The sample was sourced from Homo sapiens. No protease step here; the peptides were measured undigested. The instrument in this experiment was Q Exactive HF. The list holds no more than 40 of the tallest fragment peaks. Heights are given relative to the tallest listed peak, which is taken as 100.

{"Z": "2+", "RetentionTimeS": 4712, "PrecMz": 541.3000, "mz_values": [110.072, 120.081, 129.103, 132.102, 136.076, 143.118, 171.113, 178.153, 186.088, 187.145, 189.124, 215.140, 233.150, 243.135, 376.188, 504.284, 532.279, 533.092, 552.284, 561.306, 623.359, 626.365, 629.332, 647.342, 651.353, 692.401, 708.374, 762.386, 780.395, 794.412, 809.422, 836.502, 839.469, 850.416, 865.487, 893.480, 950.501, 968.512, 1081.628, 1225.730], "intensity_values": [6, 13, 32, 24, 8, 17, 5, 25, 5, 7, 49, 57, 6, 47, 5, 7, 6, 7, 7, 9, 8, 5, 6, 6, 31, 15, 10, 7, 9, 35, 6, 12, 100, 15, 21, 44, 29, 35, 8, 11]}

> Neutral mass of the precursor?
Computed: 1080.585 Da. Method: (m/z − 1.00728) × 2.

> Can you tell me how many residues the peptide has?
Its length is 9 residues.

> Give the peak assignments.
132.102 y_1; 189.124 y_2; 692.401 y_6; 839.469 y_7; 968.512 y_8; 243.135 b_2; 647.342 b_5; 794.412 b_6; 893.480 b_7; 950.501 b_8; 171.113 y_2-H2O; 629.332 b_5-H2O; 215.140 a_2; 865.487 a_7; 376.188 EFV internal; 504.284 KEFV internal; 552.284 FKEF internal; 120.081 imm. F

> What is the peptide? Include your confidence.
LEFKEFVGL
Certainty: 99%

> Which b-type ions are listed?
b2, b5, b6, b7 and b8.